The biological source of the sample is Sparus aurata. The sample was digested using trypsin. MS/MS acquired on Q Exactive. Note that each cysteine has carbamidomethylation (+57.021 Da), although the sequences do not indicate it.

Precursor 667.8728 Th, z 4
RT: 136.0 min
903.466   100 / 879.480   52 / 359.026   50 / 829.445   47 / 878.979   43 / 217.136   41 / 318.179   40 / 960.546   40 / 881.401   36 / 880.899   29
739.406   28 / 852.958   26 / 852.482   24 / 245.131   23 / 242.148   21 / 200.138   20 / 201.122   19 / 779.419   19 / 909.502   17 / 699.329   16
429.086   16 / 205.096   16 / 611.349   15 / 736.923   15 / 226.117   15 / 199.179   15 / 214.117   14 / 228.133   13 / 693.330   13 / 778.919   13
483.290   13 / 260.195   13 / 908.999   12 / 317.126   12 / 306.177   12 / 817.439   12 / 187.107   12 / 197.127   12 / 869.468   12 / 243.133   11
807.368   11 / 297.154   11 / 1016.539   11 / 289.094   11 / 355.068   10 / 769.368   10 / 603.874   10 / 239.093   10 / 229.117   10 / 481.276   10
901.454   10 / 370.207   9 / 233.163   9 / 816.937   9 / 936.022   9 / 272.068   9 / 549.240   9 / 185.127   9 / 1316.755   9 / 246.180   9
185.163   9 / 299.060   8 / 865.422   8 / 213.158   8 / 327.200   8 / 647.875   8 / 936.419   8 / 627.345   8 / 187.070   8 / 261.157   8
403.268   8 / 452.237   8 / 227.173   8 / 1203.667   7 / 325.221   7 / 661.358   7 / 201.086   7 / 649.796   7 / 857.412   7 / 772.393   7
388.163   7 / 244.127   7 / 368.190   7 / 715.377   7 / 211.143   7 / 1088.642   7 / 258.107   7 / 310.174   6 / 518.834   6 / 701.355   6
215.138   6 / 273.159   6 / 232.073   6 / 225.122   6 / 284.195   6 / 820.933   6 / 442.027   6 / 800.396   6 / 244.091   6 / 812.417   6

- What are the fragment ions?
  242.148: b_5²⁺ | 260.195: y_2 | 306.177: b_6²⁺ | 325.221: b_3 | 370.207: b_7²⁺ | 483.290: b_5 | 611.349: b_6 | 736.923: y_13²⁺ | 739.406: b_7 | 816.937: y_14²⁺ | 817.439: y_14²⁺+i | 852.482: b_8 | 908.999: y_16²⁺ | 909.502: y_16²⁺+i | 960.546: y_8 | 1088.642: y_9 | 1203.667: y_10 | 1316.755: y_11

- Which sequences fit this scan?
  - KPVSAQQLLACGVLDKPTFNQLIK (90%)